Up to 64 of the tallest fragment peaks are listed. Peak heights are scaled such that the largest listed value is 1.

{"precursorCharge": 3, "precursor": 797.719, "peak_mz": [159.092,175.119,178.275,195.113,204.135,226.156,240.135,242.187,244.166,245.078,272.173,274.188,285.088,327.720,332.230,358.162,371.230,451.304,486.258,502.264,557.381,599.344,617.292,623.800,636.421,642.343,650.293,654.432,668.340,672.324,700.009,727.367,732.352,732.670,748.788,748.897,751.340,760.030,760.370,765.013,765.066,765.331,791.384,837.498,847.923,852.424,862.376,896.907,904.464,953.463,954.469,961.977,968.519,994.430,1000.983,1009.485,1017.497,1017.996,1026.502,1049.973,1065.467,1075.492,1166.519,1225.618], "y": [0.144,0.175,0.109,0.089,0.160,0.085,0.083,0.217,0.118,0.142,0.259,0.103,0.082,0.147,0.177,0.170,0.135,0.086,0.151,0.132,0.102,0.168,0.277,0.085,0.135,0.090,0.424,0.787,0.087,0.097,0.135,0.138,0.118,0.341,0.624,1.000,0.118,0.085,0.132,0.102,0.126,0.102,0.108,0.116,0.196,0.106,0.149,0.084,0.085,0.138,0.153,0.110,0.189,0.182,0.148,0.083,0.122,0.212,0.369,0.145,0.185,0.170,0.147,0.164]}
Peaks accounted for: 204.14 [y2] | 332.23 [y3] | 557.38 [y5] | 654.43 [y6] | 327.72 [y6 2+] | 896.91 [y15 2+] | 953.46 [y16 2+] | 1075.49 [y18 2+] | 760.03 [y19 3+] | 242.19 [b2] | 371.23 [b3] | 486.26 [b4] | 599.34 [b5] | 837.50 [y8-H3PO4] | 791.38 [y14-H3PO4 2+] | 847.92 [y15-H3PO4 2+] | 904.46 [y16-H3PO4 2+] | 961.98 [y17-H3PO4 2+] | 1026.50 [y18-H3PO4 2+] | 765.07 [p-H3PO4 3+] | 358.16 [EDI internal] | 451.30 [PPKK internal] | 760.37 [y19 3+ isotope]
Ranked matches:
- LKEDILENEDEQNS[+79.9663]PPKKGK - 0.99
Monoisotopic mass: 2390.1367 Da
Cleavages seen: 9 of 19
Residues whose order the peaks leave open: L6-S14, P16-K17, G19-K20

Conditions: Species listed for the study: Saccharomyces cerevisiae and Homo sapiens. The sample: extract: phosphopeptides (Fe(III)-IMAC enrichment). Instrument = Orbitrap Fusion Lumos.